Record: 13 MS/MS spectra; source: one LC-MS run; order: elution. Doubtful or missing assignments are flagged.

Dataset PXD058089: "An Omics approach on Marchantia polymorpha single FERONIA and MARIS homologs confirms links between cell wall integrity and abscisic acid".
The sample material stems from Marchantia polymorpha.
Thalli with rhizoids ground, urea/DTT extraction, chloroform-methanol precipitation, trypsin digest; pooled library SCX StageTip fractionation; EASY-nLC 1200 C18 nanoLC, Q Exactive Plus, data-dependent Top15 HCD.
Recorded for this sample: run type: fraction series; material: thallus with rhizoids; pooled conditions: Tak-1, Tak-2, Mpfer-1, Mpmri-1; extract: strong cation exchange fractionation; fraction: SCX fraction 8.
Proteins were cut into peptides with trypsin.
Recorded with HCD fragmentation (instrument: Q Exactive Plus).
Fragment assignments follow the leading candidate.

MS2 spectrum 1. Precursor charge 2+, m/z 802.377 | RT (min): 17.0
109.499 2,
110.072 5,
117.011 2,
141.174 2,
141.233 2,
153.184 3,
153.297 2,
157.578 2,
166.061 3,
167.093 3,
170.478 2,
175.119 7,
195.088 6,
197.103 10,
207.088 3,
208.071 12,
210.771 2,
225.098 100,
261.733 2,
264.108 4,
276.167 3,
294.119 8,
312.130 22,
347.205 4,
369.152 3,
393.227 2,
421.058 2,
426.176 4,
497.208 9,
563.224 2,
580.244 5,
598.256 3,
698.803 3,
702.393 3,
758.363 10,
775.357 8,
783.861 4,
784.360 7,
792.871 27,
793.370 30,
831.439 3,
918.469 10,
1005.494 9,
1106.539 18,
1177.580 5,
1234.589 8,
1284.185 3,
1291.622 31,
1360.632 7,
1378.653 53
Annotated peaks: nothing assigned
Best match: unidentified
Measured neutral mass: 1602.739 Da

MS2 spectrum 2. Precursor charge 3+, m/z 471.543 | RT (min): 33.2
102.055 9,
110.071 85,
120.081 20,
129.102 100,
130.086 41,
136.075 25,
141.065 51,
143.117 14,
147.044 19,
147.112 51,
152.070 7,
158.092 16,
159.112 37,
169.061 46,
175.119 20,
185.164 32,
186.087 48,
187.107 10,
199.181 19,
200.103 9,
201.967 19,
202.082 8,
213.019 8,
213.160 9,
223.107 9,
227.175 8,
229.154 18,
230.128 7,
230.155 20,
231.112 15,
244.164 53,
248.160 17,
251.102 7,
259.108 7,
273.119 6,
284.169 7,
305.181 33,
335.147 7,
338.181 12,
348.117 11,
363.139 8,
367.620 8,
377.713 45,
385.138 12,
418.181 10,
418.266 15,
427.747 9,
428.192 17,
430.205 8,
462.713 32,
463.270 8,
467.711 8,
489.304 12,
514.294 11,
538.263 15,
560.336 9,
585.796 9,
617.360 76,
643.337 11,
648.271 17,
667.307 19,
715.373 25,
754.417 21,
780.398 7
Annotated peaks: nothing assigned
Best match: no peptide assigned
Measured neutral mass: 1411.607 Da

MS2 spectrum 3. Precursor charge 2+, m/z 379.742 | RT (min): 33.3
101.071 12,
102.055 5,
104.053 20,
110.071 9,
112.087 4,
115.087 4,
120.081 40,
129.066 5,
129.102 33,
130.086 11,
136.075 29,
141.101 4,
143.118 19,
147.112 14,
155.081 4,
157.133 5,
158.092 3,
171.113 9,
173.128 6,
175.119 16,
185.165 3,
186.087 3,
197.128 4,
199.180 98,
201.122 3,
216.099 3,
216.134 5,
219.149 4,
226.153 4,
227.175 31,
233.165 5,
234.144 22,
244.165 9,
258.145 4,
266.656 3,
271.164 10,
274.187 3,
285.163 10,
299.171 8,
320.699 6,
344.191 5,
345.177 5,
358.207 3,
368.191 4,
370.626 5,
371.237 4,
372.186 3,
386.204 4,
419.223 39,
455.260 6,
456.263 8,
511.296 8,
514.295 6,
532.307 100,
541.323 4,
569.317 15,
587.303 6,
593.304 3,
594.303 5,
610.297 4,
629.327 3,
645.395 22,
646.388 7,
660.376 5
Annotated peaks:
y_1	147.112
y_2	234.144
y_4	419.223
y_5	532.307
y_5++	266.656
y_6	645.395
b_2	227.175
y_1-H2O	129.102
y_1-NH3	130.086
y_2-H2O	216.134
y_3-H2O	344.191
y_3-NH3	345.177
y_5-H2O	514.295
y_5-NH3++	258.145
a_2	199.180
internal LG-CO	143.118
internal GQ-CO	158.092
internal LG	171.113
internal GQ	186.087
internal QS	216.099
internal LGQ	299.171
internal LGQS	386.204
Q immonium	101.071
Best match: LLLGQSK [0.85]
Modified residues: none | Molecular formula: C34H63N9O10 | Bond coverage: 5 of 6 | Measured neutral mass: 757.469 Da

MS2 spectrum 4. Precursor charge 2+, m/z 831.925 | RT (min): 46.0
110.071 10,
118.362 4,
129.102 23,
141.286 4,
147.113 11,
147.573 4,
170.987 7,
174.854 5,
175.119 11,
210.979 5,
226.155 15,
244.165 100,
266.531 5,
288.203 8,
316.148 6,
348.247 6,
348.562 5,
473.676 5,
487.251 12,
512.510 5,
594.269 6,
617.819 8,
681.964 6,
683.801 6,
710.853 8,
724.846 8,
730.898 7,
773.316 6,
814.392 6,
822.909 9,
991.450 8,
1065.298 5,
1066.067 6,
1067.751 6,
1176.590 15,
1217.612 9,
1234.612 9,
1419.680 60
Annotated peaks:
y_1	147.113
y_2	244.165
y_5	487.251
y_11	1234.612
y_11++	617.819
y_13++	730.898
b_3	316.148
b_10	1176.590
b_13	1419.680
y_1-H2O	129.102
y_2-H2O	226.155
p-H2O++	822.909
H immonium	110.071
Best match: SDLLPHREIDAGDPK [0.90]
Modified residues: none | Molecular formula: C71H115N21O25 | Bond coverage: 6 of 14 | Protein match: NAD-dependent epimerase/dehydratase domain-containing protein (AXG93_3822s1230, A0A176WJZ0) | Measured neutral mass: 1661.835 Da

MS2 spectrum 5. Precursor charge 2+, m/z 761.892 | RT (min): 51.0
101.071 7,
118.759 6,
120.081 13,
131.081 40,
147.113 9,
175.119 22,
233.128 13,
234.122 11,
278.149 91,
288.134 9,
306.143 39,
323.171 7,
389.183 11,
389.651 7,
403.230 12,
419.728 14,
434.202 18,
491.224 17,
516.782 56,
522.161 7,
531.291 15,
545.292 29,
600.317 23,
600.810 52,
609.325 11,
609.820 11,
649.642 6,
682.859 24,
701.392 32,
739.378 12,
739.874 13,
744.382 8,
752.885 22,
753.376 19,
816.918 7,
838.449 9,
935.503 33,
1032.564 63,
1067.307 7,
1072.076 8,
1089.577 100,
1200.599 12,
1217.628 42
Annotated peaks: nothing assigned
Best match: unidentified
Measured neutral mass: 1521.769 Da

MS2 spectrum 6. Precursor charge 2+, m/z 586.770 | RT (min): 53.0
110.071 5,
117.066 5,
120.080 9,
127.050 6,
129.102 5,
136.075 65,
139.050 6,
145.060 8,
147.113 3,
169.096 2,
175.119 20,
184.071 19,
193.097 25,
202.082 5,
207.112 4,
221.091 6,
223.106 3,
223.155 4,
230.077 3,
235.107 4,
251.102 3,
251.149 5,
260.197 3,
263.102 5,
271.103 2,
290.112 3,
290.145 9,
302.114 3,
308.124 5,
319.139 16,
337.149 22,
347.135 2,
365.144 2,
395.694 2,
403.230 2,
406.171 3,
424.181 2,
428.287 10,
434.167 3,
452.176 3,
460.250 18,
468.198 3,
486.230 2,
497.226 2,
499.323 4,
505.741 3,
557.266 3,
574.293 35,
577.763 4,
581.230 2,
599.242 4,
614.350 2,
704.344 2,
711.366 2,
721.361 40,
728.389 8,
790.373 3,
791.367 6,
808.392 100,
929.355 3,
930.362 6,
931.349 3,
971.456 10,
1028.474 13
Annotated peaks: nothing assigned
Best match: no peptide assigned
Measured neutral mass: 1171.525 Da
A peptide near this m/z would explain some peaks: HIC[Carbamidomethyl]GMTGDGVNDAPALK (3+), giving y_1 147.113, b_2 251.149, y_2 260.197, y_4 428.287, y_5 499.323, b_5 599.242, y_6 614.350, y_7 728.389, b_9 929.355

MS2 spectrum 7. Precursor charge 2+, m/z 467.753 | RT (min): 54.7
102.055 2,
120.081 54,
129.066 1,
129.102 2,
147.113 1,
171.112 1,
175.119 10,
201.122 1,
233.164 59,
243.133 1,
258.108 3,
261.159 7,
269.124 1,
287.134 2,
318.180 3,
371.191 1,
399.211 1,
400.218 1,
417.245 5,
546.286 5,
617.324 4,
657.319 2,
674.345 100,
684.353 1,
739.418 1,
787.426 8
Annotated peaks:
y_1	147.113
y_4	417.245
y_5	546.286
y_6	674.345
y_7	787.426
b_2	261.159
y_1-H2O	129.102
y_4-NH3	400.218
y_6-NH3	657.319
a_2	233.164
internal QE	258.108
internal LQE	371.191
E immonium	102.055
F immonium	120.081
Best match: FLQENGVK [0.90]
Modified residues: none | Molecular formula: C42H67N11O13 | Bond coverage: 5 of 7 | Protein match: DUF4200 domain-containing protein (AXG93_3856s1010, A0A176VXH9) | Measured neutral mass: 933.491 Da

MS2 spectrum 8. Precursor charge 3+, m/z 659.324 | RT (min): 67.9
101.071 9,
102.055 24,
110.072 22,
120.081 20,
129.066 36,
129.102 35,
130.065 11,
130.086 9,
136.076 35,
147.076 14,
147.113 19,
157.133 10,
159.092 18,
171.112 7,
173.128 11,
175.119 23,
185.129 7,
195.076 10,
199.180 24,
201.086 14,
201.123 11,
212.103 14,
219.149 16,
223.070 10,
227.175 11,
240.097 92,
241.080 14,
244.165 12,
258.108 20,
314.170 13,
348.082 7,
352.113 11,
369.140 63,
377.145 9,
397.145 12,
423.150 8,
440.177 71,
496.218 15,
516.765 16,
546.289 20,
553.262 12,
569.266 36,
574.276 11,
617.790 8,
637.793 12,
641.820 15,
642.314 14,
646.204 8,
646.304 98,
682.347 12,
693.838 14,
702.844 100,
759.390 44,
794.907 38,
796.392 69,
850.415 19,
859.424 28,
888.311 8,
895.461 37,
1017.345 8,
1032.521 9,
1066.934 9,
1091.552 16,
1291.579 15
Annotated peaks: nothing assigned
Best match: no confident match
Measured neutral mass: 1974.950 Da

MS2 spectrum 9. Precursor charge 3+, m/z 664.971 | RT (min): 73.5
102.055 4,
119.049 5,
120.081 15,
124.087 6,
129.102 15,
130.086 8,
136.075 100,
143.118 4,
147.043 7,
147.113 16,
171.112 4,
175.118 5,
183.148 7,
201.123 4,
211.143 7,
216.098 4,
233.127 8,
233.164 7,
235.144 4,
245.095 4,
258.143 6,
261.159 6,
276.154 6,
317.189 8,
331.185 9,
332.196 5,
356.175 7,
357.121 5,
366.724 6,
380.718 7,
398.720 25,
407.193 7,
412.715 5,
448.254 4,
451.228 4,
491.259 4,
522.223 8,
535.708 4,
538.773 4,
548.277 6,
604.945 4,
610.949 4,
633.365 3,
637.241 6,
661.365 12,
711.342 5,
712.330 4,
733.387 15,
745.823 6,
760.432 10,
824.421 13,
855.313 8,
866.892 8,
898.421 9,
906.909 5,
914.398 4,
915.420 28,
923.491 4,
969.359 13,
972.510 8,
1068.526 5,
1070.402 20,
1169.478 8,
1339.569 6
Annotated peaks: nothing assigned
Best match: none found
Measured neutral mass: 1991.891 Da

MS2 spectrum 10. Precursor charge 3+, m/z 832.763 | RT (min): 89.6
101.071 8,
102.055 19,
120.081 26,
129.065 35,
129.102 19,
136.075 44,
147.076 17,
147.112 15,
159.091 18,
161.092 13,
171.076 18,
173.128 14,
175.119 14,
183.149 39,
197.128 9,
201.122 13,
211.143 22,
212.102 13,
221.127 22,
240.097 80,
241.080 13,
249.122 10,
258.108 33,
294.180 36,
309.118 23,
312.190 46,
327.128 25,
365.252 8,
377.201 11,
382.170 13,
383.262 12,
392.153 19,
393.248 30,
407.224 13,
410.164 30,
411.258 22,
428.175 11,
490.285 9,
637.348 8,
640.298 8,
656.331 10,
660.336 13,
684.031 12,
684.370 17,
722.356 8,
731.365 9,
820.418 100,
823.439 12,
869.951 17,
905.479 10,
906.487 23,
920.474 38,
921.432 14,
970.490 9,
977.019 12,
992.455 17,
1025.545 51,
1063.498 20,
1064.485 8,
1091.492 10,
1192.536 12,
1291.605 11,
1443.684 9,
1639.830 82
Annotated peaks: nothing assigned
Best match: unknown
Measured neutral mass: 2495.267 Da

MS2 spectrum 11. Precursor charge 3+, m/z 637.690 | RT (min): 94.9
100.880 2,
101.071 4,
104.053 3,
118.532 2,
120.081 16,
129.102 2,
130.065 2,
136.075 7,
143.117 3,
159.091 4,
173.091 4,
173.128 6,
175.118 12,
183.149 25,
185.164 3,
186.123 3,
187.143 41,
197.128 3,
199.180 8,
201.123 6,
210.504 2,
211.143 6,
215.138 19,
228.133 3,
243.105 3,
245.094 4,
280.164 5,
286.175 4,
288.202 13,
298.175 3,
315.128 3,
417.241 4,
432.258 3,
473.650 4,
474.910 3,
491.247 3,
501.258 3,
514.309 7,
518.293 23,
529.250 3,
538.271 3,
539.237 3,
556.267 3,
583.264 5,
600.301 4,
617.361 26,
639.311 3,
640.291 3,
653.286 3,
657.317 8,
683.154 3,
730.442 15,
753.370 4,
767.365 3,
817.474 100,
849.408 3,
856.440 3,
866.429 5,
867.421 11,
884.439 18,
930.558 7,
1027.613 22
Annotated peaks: nothing assigned
Best match: unidentified
Measured neutral mass: 1910.048 Da

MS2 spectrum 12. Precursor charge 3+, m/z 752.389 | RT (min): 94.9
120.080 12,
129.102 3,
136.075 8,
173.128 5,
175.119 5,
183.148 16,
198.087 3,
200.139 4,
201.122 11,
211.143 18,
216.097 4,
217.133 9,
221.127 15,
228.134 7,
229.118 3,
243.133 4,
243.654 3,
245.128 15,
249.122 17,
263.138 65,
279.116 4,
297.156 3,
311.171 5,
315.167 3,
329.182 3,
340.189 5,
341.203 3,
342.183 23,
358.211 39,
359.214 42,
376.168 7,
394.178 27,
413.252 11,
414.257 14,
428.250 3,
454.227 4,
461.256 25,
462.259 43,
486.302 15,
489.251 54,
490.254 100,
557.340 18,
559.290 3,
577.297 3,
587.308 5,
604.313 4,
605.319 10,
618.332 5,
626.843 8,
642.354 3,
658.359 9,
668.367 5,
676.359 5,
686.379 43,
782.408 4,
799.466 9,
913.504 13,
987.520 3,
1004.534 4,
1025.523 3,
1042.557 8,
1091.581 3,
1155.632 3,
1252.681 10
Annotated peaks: nothing assigned
Best match: no confident match
Measured neutral mass: 2254.145 Da

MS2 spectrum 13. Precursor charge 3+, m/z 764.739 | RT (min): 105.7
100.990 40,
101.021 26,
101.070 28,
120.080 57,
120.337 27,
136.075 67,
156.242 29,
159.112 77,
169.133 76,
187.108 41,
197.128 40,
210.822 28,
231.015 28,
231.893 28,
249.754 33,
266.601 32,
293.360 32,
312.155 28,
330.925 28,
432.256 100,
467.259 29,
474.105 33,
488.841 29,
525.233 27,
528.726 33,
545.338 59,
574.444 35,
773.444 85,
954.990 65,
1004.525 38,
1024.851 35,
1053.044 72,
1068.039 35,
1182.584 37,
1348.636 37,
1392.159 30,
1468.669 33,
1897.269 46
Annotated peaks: nothing assigned
Best match: no reliable match
Measured neutral mass: 2291.195 Da